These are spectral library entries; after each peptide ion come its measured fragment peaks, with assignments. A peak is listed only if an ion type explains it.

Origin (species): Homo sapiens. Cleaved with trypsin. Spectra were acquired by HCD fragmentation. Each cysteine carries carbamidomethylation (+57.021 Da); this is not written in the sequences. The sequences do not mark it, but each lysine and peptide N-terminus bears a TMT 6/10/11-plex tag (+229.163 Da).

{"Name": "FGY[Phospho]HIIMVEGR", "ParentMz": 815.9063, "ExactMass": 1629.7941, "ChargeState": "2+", "mz_array": [110.071,112.087,120.081,136.075,158.092,175.118,215.113,216.042,230.169,232.140,349.243,361.182,377.237,434.258,460.250,464.219,520.760,586.279,591.290,704.373,766.913,806.897,899.434,927.427,954.514,1040.513,1171.556], "intensity_array": [43.8,21.0,17.8,30.9,13.2,45.0,15.2,8.9,100.0,74.6,16.3,17.6,20.9,11.3,10.0,60.0,27.9,27.7,26.2,23.9,33.9,12.6,31.2,26.4,12.0,22.9,9.4], "ion": ["Imm-H","Imm-R-17","Imm-F","Imm-Y","y_1-17","y_1","y_2-17","Imm-Y(ph)","tag ion","y_2","a_1","y_3","b_1","b_2","y_4","b_5^2","b_6^2","b_7^2","y_5","y_6","prec-98^2","prec-18^2","a_5","b_5","y_8","b_6","b_7"]}
Match confidence: firm, 99%

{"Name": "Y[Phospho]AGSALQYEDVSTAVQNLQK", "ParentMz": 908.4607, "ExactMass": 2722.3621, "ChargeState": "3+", "mz_array": [101.071,136.075,187.107,228.134,230.170,242.149,243.108,245.076,265.117,275.102,293.112,356.192,376.274,408.139,421.171,473.198,486.323,487.306,504.333,536.197,544.235,573.263,601.257,617.416,670.278,688.288,714.432,731.331,731.459,741.315,759.325,842.490,844.414,859.517,872.409,941.557,958.585,972.473,1000.467,1029.622,1130.671,1163.529,1217.701,1292.572,1407.598], "intensity_array": [11.7,44.3,9.9,10.4,33.7,20.0,7.7,9.3,7.6,6.2,20.0,4.7,65.0,41.8,5.2,9.7,4.5,11.8,67.9,16.4,6.8,5.4,9.4,33.9,16.6,16.5,5.4,11.0,56.5,42.8,83.3,20.8,16.7,48.2,90.8,5.4,37.0,6.6,100.0,20.4,10.4,13.2,17.3,8.9,18.2], "ion": ["Imm-Q","Imm-Y","int. VS","int. VQ","tag ion","int. LQ","int. QN","int. ED","int. YE-28","int. YE-18","int. YE","int. QNL","y_1","int. YED","int. QYE","b_1","y_2-18","y_2-17","y_2","int. QYED","b_2","a_3","b_3","y_3","b_4-18","b_4","y_4-17","a_5","y_4","b_5-18","b_5","y_5-17","a_6","y_5","b_6","y_6-17","y_6","a_7","b_7","y_7","y_8","b_8","y_9","b_9","b_10"]}
Match confidence: firm, 99%

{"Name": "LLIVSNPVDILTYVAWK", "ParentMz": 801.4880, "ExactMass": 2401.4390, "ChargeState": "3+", "mz_array": [136.076,159.092,169.134,197.129,201.123,202.082,215.140,229.118,230.170,235.144,237.124,263.139,265.118,312.155,315.260,343.255,376.276,425.239,426.198,456.338,541.428,562.356,569.423,633.392,668.491,732.460,737.512,755.523,841.571,851.555,869.566,895.523,996.572,1065.683,1109.654,1180.715,1293.795], "intensity_array": [15.4,5.3,24.3,13.1,6.6,5.1,4.8,6.2,30.9,4.6,8.0,3.3,9.1,100.0,3.7,8.9,63.1,6.6,4.6,24.0,4.1,66.6,48.3,60.7,39.2,24.4,15.0,27.1,7.8,27.7,76.1,14.0,13.3,3.6,4.8,24.6,3.5], "ion": ["Imm-Y","Imm-W","int. PV-28","int. PV","int. DI-28","int. SN","int. LT","int. DI","tag ion","int. YV-28","int. TY-28","int. YV","int. TY","int. PVD","a_1","b_1","y_1","int. PVDI","int. NPVD","b_2","a_3","y_2","b_3","y_3","b_4","y_4","b_5-18","b_5","a_6","b_6-18","b_6","y_5","y_6","b_8","y_7","b_9","b_10"]}
Match confidence: good, 90%
Competing matches: LIIVSNPVDILTYVAWK - speculative, 10%